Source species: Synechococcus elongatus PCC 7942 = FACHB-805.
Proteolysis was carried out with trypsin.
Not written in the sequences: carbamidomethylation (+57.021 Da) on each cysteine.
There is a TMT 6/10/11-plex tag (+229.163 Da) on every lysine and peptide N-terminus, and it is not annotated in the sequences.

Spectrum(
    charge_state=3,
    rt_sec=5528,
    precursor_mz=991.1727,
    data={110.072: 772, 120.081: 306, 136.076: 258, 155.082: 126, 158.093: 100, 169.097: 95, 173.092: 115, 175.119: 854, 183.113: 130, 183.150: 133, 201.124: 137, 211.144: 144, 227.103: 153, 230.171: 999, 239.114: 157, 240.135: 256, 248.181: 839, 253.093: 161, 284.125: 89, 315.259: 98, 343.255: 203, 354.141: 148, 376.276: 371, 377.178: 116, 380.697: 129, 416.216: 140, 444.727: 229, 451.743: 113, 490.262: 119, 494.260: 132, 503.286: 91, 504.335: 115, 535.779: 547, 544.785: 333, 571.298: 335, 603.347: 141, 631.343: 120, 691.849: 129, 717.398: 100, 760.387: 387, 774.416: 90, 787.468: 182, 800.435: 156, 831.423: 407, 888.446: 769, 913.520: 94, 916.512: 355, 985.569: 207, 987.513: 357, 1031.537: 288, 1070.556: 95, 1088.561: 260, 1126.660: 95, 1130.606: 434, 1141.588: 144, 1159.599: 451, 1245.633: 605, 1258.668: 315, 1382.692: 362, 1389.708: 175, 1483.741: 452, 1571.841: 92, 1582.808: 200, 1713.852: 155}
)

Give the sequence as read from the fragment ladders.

Precursor m/z 991.1727 at 3+ works out to 2970.496 Da neutral mass.

Beginning at water plus a proton (19.018), read the y ions from the C-terminus:
y1 175.119: +156.101 = R
y3 377.178: +202.059 = a gap that could be A + M, or D + S
y4 490.262: +113.084 = L/I
y5 603.347: +113.085 = L/I
y7 787.468: +184.121 = a gap that could be A + L/I
y8 916.512: +129.044 = E
y9 1031.537: +115.025 = D
y10 1130.606: +99.069 = V
y11 1245.633: +115.027 = D
y12 1382.692: +137.059 = H
y13 1483.741: +101.049 = T
y14 1582.808: +99.067 = V
y15 1713.852: +131.044 = M
Interval from the last y ion to the full peptide (MH+): 1257.65 = residues not identified by this step

Series: b; read from: N-terminus; start: a proton (1.007):
b1 343.255: +342.248 = L/I with the terminal +229.16
b2 503.286: +160.031 = C(+57.02)
b3 631.343: +128.057 = Q
b4 760.387: +129.044 = E
b5 831.423: +71.036 = A
b6 888.446: +57.023 = G
b7 987.513: +99.067 = V
b8 1088.561: +101.048 = T
b9 1159.599: +71.038 = A
b10 1258.668: +99.069 = V
b11 1389.708: +131.040 = M

From these steps alone: LCQEAGVTAVMVTHDVDE[gap 184.121]LL[gap 202.059]R. L stands for leucine or isoleucine, which have the same mass.

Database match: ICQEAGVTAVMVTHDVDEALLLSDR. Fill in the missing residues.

AL accounts for the 184.121 gap (calc. 184.121).
SD accounts for the 202.059 gap (calc. 202.059).
Calculated mass 2970.499 Da; observed 2970.496 Da.

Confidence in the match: near certain
Fragment annotation: 175.119 y1, 377.178 y3, 490.262 y4, 603.347 y5, 787.468 y7, 916.512 y8, 1031.537 y9, 1130.606 y10, 1245.633 y11, 1382.692 y12, 691.849 y12++, 1483.741 y13, 1582.808 y14, 1713.852 y15, 343.255 b1, 503.286 b2, 631.343 b3, 760.387 b4, 831.423 b5, 888.446 b6, 987.513 b7, 1088.561 b8, 1159.599 b9, 1258.668 b10, 1389.708 b11, 158.093 y1-NH3, 1070.556 b8-H2O, 1141.588 b9-H2O, 315.259 a1, 155.082 TA-H2O internal, 173.092 TA internal, 183.113 VT-H2O internal, 201.124 VT internal, 239.114 TH internal, 253.093 HD internal, 354.141 THD internal, 110.072 imm. H, 230.171 cleaved tag